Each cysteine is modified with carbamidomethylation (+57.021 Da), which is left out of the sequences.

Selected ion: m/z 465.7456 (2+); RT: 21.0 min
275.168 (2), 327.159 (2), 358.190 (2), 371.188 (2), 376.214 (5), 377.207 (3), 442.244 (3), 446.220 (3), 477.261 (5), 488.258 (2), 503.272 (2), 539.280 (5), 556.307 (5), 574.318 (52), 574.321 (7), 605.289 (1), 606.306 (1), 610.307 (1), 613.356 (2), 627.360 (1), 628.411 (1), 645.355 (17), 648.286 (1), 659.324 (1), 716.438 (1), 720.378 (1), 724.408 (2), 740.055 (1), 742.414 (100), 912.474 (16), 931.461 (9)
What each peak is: 275.17 y3, 376.21 y4, 477.26 y5, 574.32 y6, 645.36 y7, 742.41 y8, 556.31 y6-H2O, 724.41 y8-H2O, 371.19 int APTT, 539.28 int PAPTTA
Top hit: STPAPTTAGK
Confidence: 0.90
Mods: none
Chemical formula: C39H67N11O15
Mass error: -5.5 ppm
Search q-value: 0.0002
Neutral mass: 929.477 Da
Residues whose order the peaks leave open: S1-T2, A8-K10

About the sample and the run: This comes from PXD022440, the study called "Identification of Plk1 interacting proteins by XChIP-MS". Source organism: Xenopus laevis. Sample details: material: chromatin immunoprecipitate from sperm nuclei replicated in egg extract; extract: formaldehyde cross-linked chromatin immunoprecipitation, in-gel tryptic digest. The enzyme used for digestion was trypsin. These spectra were measured on TripleTOF 4600.